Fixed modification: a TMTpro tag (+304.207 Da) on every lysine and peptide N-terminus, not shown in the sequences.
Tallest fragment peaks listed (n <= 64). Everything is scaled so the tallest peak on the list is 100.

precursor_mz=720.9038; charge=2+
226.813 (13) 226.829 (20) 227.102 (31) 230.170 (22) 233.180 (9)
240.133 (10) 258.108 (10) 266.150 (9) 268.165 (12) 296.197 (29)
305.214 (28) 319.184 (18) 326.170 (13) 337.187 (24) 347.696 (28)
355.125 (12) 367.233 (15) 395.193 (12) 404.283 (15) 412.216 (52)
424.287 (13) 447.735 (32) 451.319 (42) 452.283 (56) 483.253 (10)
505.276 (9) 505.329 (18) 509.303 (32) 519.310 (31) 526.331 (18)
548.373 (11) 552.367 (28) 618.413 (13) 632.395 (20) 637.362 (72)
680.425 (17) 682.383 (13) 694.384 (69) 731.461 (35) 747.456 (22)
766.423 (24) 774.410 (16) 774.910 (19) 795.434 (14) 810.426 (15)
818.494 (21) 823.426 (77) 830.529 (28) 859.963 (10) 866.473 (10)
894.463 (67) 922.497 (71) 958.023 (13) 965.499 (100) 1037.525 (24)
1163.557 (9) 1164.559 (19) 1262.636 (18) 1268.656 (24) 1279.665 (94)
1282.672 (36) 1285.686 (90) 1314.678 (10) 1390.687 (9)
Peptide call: VDLVVYTGDR (prob. 0.90)
Modified residues: only the fixed ones; Error: -1.0 ppm; Source protein: Molybdopterin oxidoreductase, iron-sulfur binding subunit (hmoA, Q6MML9); Residues: 461-470; Protein's organism: Bdellovibrio bacteriovorus; Neutral mass: 1439.793 Da
Annotation: 922.50 = y8, 1037.53 = y9, 404.28 = b1, 519.31 = b2, 632.40 = b3, 731.46 = b4, 830.53 = b5, 305.21 = intact tag

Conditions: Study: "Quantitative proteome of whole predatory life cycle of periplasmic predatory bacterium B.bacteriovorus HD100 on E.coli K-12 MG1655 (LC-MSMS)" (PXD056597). The sample comes from Bdellovibrio bacteriovorus HD100. Conditions of this sample: strain: HD100 and K-12 MG1655; material: cell pellet; genotype: wild type; medium: Ca/HEPES buffer. Digestion of the proteins employed trypsin. The instrument was Orbitrap Fusion Lumos.